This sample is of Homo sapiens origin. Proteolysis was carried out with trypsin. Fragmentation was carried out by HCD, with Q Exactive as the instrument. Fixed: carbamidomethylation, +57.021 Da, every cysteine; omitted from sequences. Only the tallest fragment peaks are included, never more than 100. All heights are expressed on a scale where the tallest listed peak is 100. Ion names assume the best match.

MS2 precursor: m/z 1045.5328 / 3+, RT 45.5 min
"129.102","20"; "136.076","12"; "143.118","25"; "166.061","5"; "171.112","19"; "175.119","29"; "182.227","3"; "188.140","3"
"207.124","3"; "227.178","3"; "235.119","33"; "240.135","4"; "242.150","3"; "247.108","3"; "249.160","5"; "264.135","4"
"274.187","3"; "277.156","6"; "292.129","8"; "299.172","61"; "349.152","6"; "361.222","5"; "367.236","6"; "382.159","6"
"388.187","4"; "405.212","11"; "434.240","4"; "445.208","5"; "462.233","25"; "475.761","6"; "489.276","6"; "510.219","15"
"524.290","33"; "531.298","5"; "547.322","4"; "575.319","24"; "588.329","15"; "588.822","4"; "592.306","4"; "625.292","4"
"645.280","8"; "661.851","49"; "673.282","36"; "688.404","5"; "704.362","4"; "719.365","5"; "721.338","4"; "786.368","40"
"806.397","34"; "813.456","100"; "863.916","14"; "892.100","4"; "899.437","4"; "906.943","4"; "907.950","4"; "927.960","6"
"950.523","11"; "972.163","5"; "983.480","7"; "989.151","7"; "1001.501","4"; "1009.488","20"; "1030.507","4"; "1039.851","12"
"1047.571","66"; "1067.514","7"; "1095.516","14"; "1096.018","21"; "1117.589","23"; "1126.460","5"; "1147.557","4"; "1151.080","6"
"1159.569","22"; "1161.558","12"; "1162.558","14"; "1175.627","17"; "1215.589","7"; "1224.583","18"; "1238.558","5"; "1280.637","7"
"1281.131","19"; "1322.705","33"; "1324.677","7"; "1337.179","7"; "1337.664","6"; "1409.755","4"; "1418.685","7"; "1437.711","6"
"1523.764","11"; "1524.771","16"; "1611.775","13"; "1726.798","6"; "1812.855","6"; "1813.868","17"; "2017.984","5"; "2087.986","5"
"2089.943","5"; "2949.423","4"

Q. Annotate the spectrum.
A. 175.119 y1 +R, 274.187 y2 +V, 361.222 y3 +S, 489.276 y4 +Q, 813.456 y7 +PQV, 950.523 y8 +H, 475.761 y8 2+, 1047.571 y9 +P, 524.290 y9 2+, 1175.627 y11 +GA, 588.329 y11 2+, 1322.705 y12 +F, 661.851 y12 2+, 1437.711 y13 +D, 719.365 y13 2+, 1524.771 y14 +S, 1611.775 y15 +S, 806.397 y15 2+, 1726.798 y16 +D, 863.916 y16 2+, 927.960 y17 2+ +K, 2017.984 y18 +Y, 1009.488 y18 2+, 1095.516 y20 2+ +GD, 1159.569 y21 2+ +K, 1337.179 y24 2+ +LLE, 1418.685 y25 2+ +Y, 171.112 b2 +GL, 299.172 b3 +Q, 462.233 b4 +Y, 575.319 b5 +L, 688.404 b6 +L, 1117.589 b10, 1280.637 b11 +Y, 1523.764 b13 +KD, 1812.855 b16 +SSD, 906.943 b16 2+, 2087.986 b19 +FGA, 1161.558 b21 2+ +PH, 1215.589 y22-NH3 2+, 445.208 b4-NH3, 143.118 a2, 434.240 a4, 547.322 a5, 1039.851 p-NH3 3+, 207.124 int. PH-CO, 235.119 int. PH, 242.150 int. LQ, 249.160 int. YL-CO, 264.135 int. QY-CO, 277.156 int. YL, 292.129 int. QY, 405.212 int. LQY, 136.076 immonium Y, 1096.018 y20 2+ M+1

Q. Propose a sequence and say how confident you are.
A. GLQYLLEKGDYKDSSDFGAPHPQVQSVR
Chance of being right: 99%

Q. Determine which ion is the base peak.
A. At m/z 813.456 the ion is y7, which denotes the last 7 residues (PQVQSVR), charge 1+.

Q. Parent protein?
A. Beta-crystallin B2 (CRYBB2, P43320), residues 161 to 188.

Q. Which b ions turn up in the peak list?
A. b2, b3, b4, b5, b6, b10, b11, b13, b16, b19 and b21.